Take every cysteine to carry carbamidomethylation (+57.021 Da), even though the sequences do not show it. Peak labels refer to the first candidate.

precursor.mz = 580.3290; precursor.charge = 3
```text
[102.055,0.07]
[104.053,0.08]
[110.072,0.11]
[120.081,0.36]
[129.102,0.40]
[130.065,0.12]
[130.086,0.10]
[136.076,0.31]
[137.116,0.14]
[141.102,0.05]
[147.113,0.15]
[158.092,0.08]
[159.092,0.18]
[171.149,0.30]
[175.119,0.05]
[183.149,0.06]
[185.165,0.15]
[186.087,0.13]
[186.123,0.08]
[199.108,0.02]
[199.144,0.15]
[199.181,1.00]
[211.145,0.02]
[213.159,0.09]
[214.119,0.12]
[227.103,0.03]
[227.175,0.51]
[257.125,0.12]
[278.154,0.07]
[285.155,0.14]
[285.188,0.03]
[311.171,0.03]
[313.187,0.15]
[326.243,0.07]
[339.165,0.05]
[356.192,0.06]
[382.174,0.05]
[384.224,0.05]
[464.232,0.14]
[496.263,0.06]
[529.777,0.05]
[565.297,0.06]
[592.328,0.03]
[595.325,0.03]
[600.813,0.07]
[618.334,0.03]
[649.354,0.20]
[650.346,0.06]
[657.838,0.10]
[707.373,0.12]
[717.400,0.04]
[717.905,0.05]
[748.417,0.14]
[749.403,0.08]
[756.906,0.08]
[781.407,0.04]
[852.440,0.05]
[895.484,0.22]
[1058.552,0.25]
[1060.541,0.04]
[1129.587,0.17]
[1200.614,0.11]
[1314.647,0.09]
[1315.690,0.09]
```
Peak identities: 147.113 y1 +K, 278.154 y2 +M, 464.232 y3 +W, 592.328 y4 +K, 649.354 y5 +G, 748.417 y6 +V, 895.484 y7 +F, 1058.552 y8 +Y, 529.777 y8^2+, 1129.587 y9 +A, 565.297 y9^2+, 1200.614 y10 +A, 600.813 y10^2+, 657.838 y11^2+ +N, 707.373 y12^2+ +V, 756.906 y13^2+ +V, 227.175 b2 +IL, 326.243 b3 +V, 129.102 y1-H2O, 130.086 y1-NH3, 199.181 a2, 158.092 internal NA-CO, 171.149 internal VV-CO, 185.165 internal LV-CO, 186.087 internal NA, 186.123 internal GK, 199.144 internal VV, 213.159 internal LV, 214.119 internal VN, 257.125 internal NAA, 285.155 internal VNA, 313.187 internal VVN, 356.192 internal VNAA, 382.174 internal AYF, 384.224 internal VVNA, 104.053 Imm-M, 120.081 Imm-F, 136.076 Imm-Y, 159.092 Imm-W
Ranked matches:
1. ILVVNAAYFVGKWMK - 99%
Chemical formula: C85H131N19O18S
Precursor error: +0.7 ppm
Bond coverage: 13 of 14
Measured neutral mass: 1737.965 Da
Stretches of unproven order: none

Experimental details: organism=Homo sapiens. The sample: material: cell lysate; method: SILAC, Q Exactive; silac pair: MCF-10A vs MCF-7. Proteins were digested with trypsin. Fragment ions were generated by HCD.